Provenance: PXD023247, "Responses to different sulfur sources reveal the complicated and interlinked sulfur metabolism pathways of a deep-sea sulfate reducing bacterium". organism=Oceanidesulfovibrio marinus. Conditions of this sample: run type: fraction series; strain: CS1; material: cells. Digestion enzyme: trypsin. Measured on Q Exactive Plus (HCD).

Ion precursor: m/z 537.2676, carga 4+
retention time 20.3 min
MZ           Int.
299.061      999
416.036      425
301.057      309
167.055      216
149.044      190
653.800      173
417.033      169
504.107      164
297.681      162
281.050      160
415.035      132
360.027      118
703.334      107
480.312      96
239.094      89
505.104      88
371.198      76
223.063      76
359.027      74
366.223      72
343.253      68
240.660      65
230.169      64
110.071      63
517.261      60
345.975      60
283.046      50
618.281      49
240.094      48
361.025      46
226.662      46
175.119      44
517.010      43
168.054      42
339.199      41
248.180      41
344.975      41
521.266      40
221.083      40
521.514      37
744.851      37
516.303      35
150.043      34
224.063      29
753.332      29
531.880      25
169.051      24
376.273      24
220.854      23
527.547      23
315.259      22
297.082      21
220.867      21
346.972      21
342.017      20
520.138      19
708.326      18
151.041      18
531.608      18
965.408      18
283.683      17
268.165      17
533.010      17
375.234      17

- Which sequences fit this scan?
  [+229.1629]-IHNM[+15.9949]VANRPDW[+31.9898]C[+57.0215]ISR
Confidence: good, 90%

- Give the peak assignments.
  110.071 is immonium H, 175.119 is y1, 230.169 is whole tag, 240.660 is b2 2+, 297.681 is b3 2+, 315.259 is a1, 343.253 is b1, 371.198 is b4 2+, 375.234 is y3, 480.312 is b2, 521.266 is precursor-CH4SO 4+, 521.514 is precursor-CH4SO 4+ 13C, 533.010 is precursor-NH3 4+, 618.281 is y9 2+, 653.800 is y10 2+, 703.334 is y11 2+, 753.332 is y5, 965.408 is y7